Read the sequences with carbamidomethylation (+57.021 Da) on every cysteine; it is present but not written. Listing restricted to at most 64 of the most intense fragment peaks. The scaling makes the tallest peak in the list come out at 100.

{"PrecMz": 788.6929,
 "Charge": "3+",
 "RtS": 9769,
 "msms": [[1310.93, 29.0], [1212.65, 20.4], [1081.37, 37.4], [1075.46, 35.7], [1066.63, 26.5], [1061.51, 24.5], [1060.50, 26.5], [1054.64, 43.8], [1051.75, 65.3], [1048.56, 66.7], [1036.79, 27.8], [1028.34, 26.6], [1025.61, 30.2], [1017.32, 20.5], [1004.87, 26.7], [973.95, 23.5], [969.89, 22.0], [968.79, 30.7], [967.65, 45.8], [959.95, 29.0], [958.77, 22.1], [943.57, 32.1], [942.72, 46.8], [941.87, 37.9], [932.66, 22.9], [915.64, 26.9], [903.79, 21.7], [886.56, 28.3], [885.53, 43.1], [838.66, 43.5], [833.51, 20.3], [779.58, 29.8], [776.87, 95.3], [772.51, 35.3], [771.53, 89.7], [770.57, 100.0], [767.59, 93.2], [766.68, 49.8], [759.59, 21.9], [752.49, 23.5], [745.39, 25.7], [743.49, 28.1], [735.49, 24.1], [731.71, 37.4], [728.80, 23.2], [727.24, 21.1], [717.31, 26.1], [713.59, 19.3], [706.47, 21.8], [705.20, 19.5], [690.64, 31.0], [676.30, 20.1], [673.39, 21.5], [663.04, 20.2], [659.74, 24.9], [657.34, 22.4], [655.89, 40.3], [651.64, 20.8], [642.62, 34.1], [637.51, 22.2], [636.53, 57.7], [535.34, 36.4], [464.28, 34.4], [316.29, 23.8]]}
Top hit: DEAIDEIVYYVSEAMTAMEGK (secure)
Formula: C102H158N22O38S2
Error: +0.8 ppm
Matched intensity: 34%
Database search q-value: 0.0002
Protein: UPF0354 protein YtpQ (ytpQ, O34496)
Neutral mass: 2363.057 Da
Ion assignments: 767.59 y7, 1048.56 b9, 636.53 y6, 967.65 y9, 1054.64 y10, 838.66 y8, 885.53 b8, 655.89 b11^2, 1081.37 b19^2, 535.34 y5, 464.28 y4, 690.64 b12-H2O^2, 1310.93 b11, 886.56 b8 iso1, 915.64 b16^2, 1060.50 y19^2, 316.29 b3, 637.51 y6 iso1, 673.39 b6

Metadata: Sample source (organism): Bacillus subtilis subsp. subtilis str. 168. Conditions of this sample: strain: 168 trp+; material: cells; extract: trypsin digest; method: LTQ Orbitrap Elite, CID. Protein cleavage by trypsin. The spectra were recorded with CID fragmentation. Low-resolution MS/MS; allow 0.5 m/z on fragment masses.